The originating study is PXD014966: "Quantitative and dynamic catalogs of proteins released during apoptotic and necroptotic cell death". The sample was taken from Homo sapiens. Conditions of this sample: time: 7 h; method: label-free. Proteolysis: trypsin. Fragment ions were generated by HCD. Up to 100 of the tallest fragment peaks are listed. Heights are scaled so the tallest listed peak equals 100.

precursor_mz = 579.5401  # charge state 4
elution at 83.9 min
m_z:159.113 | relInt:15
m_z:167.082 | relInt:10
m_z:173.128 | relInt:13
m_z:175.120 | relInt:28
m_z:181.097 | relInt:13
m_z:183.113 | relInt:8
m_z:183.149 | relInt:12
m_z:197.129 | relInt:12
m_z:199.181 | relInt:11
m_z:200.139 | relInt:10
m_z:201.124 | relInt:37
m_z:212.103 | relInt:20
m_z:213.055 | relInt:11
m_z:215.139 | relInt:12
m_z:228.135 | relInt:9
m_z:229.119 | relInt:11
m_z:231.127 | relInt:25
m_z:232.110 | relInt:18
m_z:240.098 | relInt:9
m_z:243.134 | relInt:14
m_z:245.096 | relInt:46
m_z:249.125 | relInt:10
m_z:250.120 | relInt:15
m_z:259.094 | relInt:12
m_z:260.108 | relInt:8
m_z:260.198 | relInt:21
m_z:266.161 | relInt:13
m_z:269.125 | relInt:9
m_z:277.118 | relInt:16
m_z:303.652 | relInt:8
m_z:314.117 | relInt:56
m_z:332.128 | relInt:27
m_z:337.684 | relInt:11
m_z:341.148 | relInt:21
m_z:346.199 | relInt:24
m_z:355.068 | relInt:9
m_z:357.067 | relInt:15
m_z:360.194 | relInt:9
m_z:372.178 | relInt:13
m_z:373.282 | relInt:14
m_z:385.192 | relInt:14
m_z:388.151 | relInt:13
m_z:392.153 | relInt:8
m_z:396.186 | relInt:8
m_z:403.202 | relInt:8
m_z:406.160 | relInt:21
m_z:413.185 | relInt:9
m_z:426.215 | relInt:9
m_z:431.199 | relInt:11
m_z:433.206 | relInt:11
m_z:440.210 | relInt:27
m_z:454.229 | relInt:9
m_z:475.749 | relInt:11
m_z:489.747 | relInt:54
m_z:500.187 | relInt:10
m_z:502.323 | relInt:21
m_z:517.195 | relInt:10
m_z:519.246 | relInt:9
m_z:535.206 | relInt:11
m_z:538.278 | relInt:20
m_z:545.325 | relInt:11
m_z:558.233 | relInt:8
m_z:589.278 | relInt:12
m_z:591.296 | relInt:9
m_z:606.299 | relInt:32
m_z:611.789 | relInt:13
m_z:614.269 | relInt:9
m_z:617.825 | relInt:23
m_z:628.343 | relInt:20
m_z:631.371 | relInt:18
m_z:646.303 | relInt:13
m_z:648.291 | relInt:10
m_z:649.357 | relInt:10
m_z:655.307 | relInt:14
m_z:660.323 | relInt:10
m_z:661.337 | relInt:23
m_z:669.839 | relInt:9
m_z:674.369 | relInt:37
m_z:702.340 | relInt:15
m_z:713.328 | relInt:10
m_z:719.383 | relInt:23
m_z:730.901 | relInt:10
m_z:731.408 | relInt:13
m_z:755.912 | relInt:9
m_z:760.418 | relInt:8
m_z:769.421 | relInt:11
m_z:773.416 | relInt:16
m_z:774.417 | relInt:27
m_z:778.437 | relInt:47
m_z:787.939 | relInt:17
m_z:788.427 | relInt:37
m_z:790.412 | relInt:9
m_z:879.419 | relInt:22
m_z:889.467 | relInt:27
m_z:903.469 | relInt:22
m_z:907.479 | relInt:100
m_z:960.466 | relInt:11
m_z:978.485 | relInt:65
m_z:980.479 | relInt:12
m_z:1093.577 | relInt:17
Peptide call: KHPNEIC(cam)VPM(ox)SVEFEELLK - near certain, 99%
Modifications: carbamidomethylation on C7 and oxidation on M10 | Chemical formula: C102H163N25O32S2 | Theoretical neutral mass: 2314.1337 Da | Explained intensity: 47% | Bonds covered: 14 of 18 | Protein match: Splicing factor 3A subunit 3 (SF3A3, Q12874) | Location: 97-115 | Protein's organism: Homo sapiens | Observed mass: 2314.131 Da | Stretches of unproven order: K1-H2, P3-E5, L18-K19
Peaks accounted for: 907.479: y7, 978.485: b8, 314.117: int PM(ox)S-H2O, 489.747: b8^2+, 778.437: y6, 606.299: b5, 332.128: int PM(ox)S, 889.467: y7-H2O, 440.210: b7^2+, 719.383: b6, 879.419: b7, 260.198: y2, 341.148: int PNE, 502.323: y4, 406.160: int EFE, 538.278: b9^2+, 631.371: y5, 1093.577: y9, 655.307: b11^2+, 373.282: y3, 611.789: b10^2+, 646.303: b11-H2O^2+, 388.151: int EFE-H2O, 266.161: b2, 372.178: int EEL, 589.278: b5-NH3, 960.466: b8-H2O, 535.206: int EFEE, 431.199: b7-H2O^2+, 713.328: int PNEIC(cam)V, 660.323: y11-H2O^2+, 648.291: b16^3+, 360.194: b6^2+, 454.229: int PNEI, 519.246: int FEEL, 303.652: b5^2+, 760.418: y6-H2O